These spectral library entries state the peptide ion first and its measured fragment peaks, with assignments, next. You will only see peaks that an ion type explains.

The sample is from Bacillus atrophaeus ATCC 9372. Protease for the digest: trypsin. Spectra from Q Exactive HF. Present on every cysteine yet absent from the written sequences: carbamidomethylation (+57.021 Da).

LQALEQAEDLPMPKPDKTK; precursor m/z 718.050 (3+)
(157.133, 0.16) internal AL-CO, (185.128, 0.15) internal AL, (200.103, 0.07) internal QA, (201.086, 0.05) internal AE
(214.154, 0.06) a2, (225.123, 0.35) b2-NH3, (226.154, 0.13) internal PK, (240.098, 0.08) internal EQ-H2O
(242.149, 1.00) b2, (243.132, 0.07) internal LE, (248.159, 0.14) y2, (258.108, 0.08) internal EQ
(296.161, 0.07) b3-NH3, (311.134, 0.07) internal EQA-H2O, (313.186, 0.69) b3, (316.113, 0.11) internal AED
(329.144, 0.06) internal EQA, (341.180, 0.07) internal KPD, (371.190, 0.07) internal LEQ, (376.254, 0.13) y3
(426.269, 0.06) b4, (442.229, 0.15) internal QALE, (444.171, 0.06) internal QAED, (521.291, 0.17) y9++
(577.830, 0.12) y10++, (588.334, 0.41) y5, (699.865, 0.09) y12++, (735.387, 0.19) y13++
(790.405, 0.11) y14-H2O++, (790.906, 0.19) y14-NH3++, (799.412, 0.14) y14++, (813.483, 0.50) y7
(854.933, 0.19) y15-H2O++, (863.937, 0.33) y15++, (920.479, 0.22) y16++, (944.516, 0.08) y8
(946.978, 0.08) y17-H2O++, (947.490, 0.13) y17-NH3++, (955.998, 0.70) y17++, (998.475, 0.05) b9
(1011.513, 0.12) y18-NH3++, (1023.549, 0.08) y9-H2O, (1041.574, 0.87) y9, (1154.665, 0.22) y10
(1269.684, 0.14) y11, (1398.717, 0.11) y12, (1469.771, 0.13) y13
Certainty: 99%

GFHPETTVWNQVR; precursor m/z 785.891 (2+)
(110.071, 0.39) imm(H), (175.119, 0.06) y1, (227.103, 0.03) internal PE, (228.134, 0.05) internal QV
(235.118, 0.04) internal HP, (314.161, 0.04) a3, (324.144, 0.39) b3-H2O, (342.156, 0.50) b3
(615.311, 0.06) y10++, (674.842, 0.18) y11-H2O++, (683.854, 0.13) y11++, (702.366, 0.06) y5
(902.476, 0.05) y7, (1003.527, 0.08) y8, (1055.485, 0.04) b9, (1132.568, 0.12) y9
(1212.586, 0.05) y10-NH3, (1229.626, 1.00) y10
Certainty: 99%

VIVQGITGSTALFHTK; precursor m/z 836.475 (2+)
(120.081, 0.06) imm(F), (129.102, 0.05) y1-H2O, (185.165, 0.62) a2, (186.087, 0.07) internal QG
(213.159, 0.90) b2, (228.134, 0.30) internal VQ, (248.160, 0.09) y2, (285.156, 0.22) internal VQG
(299.171, 0.13) internal QGI, (312.228, 0.17) b3, (341.217, 0.07) internal IVQ, (367.208, 0.08) y3-H2O
(385.219, 0.30) y3, (398.239, 0.17) internal IVQG, (440.288, 0.04) b4, (469.315, 0.04) a5
(497.309, 0.21) b5, (532.286, 0.27) y4, (582.394, 0.04) a6, (610.389, 0.05) b6
(645.372, 0.10) y5, (671.857, 0.12) y13-H2O++, (672.353, 0.16) y13-NH3++, (680.866, 0.05) y13++
(716.406, 0.09) y6, (730.398, 0.12) y14++, (817.454, 0.09) y7, (943.499, 0.08) y9-H2O
(961.508, 0.46) y9, (1044.549, 0.13) y10-H2O, (1045.535, 0.06) y10-NH3, (1062.556, 1.00) y10
(1175.641, 0.24) y11, (1214.646, 0.13) y12-H2O, (1232.660, 0.91) y12, (1343.696, 0.21) y13-NH3
(1360.718, 0.21) y13, (1459.787, 0.16) y14
Certainty: 99%